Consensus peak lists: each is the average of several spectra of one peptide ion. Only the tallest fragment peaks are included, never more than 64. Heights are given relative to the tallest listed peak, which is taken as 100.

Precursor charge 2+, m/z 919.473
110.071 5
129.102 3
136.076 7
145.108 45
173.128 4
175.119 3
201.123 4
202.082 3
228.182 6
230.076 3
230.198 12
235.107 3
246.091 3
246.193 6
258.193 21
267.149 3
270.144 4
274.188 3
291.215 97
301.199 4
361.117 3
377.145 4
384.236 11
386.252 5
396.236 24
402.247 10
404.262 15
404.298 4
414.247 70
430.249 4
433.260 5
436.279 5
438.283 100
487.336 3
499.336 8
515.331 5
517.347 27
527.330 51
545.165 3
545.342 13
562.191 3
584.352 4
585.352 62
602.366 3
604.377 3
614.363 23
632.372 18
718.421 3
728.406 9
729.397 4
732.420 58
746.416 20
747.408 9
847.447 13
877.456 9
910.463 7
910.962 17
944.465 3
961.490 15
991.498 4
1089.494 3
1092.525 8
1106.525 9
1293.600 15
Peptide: [+144.1021]-LSSISNMNDFFFK[+144.1021] [secure]
Formula: C79[13C]6H128N18[15N]2O23S
Monoisotopic mass: 1836.9324 Da
Intensity explained: 85%
Backbone bonds with an ion: 10 of 12
Fragment matches:
145.108 → intact tag
173.128 → internal-SI-CO
201.123 → internal-SI
202.082 → internal-SN
230.076 → internal-ND
230.198 → a1
246.091 → internal-NM
258.193 → b1
274.188 → y1-NH3
291.215 → y1
361.117 → internal-MND
377.145 → internal-NDF
404.262 → a3
414.247 → b3-H2O
438.283 → y2
517.347 → a4
527.330 → b4-H2O
545.342 → b4
585.352 → y3
604.377 → a5
614.363 → b5-H2O
632.372 → b5
718.421 → a6
728.406 → b6-H2O
729.397 → b6-H2O isotope
732.420 → y4
746.416 → b6
747.408 → b6 isotope
847.447 → y5
877.456 → b7
910.463 → parent-H2O++
910.962 → parent-NH3++
944.465 → y6-NH3
961.490 → y6
991.498 → b8
1089.494 → b9-NH3
1092.525 → y7
1106.525 → b9
1293.600 → y9

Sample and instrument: The analysed material came from Plasmodium falciparum. Method used for fragmentation: HCD.